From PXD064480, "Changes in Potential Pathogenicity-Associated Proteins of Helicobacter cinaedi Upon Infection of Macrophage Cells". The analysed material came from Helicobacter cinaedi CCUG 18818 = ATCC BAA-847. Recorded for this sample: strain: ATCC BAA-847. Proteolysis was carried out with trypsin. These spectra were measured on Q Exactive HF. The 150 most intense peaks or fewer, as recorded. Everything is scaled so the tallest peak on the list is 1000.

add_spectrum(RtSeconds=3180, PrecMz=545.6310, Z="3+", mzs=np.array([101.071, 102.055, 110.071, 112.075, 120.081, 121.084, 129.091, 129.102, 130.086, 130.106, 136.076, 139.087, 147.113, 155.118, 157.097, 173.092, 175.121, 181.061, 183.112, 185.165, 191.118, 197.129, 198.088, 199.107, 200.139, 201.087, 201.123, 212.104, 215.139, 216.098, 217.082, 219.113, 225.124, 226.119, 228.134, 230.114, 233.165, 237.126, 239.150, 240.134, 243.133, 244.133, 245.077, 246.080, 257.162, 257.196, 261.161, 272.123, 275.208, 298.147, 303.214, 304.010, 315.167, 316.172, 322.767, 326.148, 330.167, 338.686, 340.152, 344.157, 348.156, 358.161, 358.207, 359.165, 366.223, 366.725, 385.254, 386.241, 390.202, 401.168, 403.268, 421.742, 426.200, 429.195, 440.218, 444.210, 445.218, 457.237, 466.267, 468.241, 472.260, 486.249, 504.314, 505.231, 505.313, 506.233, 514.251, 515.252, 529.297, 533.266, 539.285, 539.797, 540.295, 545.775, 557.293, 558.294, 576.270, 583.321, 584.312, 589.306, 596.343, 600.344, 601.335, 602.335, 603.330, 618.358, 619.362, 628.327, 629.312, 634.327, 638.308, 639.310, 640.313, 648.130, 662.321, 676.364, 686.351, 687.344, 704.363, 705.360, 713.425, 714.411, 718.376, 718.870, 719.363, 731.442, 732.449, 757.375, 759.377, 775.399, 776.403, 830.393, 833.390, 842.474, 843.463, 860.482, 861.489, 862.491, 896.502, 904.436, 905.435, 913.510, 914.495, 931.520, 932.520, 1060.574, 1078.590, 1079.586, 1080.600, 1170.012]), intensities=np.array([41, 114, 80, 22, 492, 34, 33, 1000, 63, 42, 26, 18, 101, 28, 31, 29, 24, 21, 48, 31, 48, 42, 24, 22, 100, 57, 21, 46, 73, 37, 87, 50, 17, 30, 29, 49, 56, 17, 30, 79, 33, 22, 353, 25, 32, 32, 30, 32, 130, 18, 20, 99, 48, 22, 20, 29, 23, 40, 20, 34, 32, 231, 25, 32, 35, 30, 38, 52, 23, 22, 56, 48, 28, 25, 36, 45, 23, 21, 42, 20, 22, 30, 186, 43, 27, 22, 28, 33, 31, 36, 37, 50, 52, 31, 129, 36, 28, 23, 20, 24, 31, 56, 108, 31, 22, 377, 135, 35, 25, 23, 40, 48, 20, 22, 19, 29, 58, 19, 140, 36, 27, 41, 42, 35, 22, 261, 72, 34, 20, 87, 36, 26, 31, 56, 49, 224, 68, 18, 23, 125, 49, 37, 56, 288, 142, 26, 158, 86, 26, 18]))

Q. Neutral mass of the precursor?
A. Using (m/z − 1.00728) × 3, the mass is 1633.871 Da.

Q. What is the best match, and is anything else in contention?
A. AKDELFAEINTQKK - 99%

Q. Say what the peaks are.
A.
- imm. Q, 101.071
- imm. E, 102.055
- imm. F, 120.081
- imm. F isotope, 121.084
- y(1)-H2O, 129.102
- y(1)-NH3, 130.086
- y(1)-H2O isotope, 130.106
- y(1), 147.113
- internal-AE-CO, 173.092
- b(2)-NH3, 183.112
- internal-FA-CO, 191.118
- internal-NT-H2O, 198.088
- b(2), 200.139
- internal-AE, 201.087
- internal-TQ-H2O, 212.104
- internal-EL-CO, 215.139
- internal-NT, 216.098
- internal-DE-CO, 217.082
- internal-FA, 219.113
- internal-EL-H2O, 225.124
- internal-IN, 228.134
- internal-TQ, 230.114
- internal-LF-CO, 233.165
- internal-EL, 243.133
- internal-DE, 245.077
- internal-DE isotope, 246.080
- internal-QK, 257.162
- y(2)-H2O, 257.196
- internal-LF, 261.161
- y(2), 275.208
- b(3), 315.167
- b(3) isotope, 316.172
- internal-NTQ-H2O, 326.148
- internal-DEL-H2O, 340.152
- internal-NTQ, 344.157
- internal-FAE, 348.156
- internal-DEL, 358.161
- internal-TQK, 358.207
- internal-DEL isotope, 359.165
- y(6) 2+, 366.223
- y(6) 2+ isotope, 366.725
- y(3)-H2O, 385.254
- y(3)-NH3, 386.241
- internal-ELF, 390.202
- y(3), 403.268
- y(7)-H2O 2+, 421.742
- b(4)-H2O, 426.200
- b(4), 444.210
- b(4) isotope, 445.218
- y(8) 2+, 466.267
- y(4), 504.314
- internal-DELF, 505.231
- y(4) isotope, 505.313
- internal-DELF isotope, 506.233
- a(5), 529.297
- b(5)-H2O, 539.285
- y(9) 2+, 539.797
- y(9) 2+ isotope, 540.295
- b(5), 557.293
- b(5) isotope, 558.294
- y(10) 2+, 596.343
- y(5)-H2O, 600.344
- y(5)-NH3, 601.335
- y(5)-NH3 isotope, 602.335
- y(5), 618.358
- y(5) isotope, 619.362
- a(6), 676.364
- b(6)-H2O, 686.351
- b(6), 704.363
- b(6) isotope, 705.360
- y(6)-H2O, 713.425
- y(6)-NH3, 714.411
- y(12) 2+, 718.376
- y(6), 731.442
- y(6) isotope, 732.449
- b(7), 775.399
- b(7) isotope, 776.403
- y(7)-H2O, 842.474
- y(7)-NH3, 843.463
- y(7), 860.482
- y(7) isotope, 861.489
- y(7) 2nd isotope, 862.491
- b(8), 904.436
- b(8) isotope, 905.435
- y(8)-H2O, 913.510
- y(8)-NH3, 914.495
- y(8), 931.520
- y(8) isotope, 932.520
- y(9)-H2O, 1060.574
- y(9), 1078.590
- y(9) isotope, 1079.586

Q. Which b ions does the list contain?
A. b2, b3, b4, b5, b6, b7 and b8.

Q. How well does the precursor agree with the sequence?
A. +2.2 ppm, based on a calculated m/z of 545.6298.